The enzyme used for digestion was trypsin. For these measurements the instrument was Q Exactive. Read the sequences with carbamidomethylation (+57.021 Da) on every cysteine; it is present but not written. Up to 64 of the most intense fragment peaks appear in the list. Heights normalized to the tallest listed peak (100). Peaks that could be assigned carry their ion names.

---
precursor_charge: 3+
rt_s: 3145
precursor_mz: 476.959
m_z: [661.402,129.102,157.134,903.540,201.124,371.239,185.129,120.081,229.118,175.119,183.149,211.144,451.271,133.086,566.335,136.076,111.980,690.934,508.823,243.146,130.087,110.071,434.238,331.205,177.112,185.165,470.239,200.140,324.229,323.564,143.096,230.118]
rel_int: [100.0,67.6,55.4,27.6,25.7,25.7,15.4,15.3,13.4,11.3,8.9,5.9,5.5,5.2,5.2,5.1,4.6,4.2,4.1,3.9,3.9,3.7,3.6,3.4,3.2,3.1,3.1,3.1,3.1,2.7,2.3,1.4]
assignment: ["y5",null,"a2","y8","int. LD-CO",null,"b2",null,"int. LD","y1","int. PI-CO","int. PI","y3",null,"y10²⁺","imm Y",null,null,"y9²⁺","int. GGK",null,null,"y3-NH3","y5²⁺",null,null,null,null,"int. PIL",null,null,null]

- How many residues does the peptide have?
  13 amino acid residues.

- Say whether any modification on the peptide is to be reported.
  No, nothing to report.

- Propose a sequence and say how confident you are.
  ALLDLGGKPILYR, high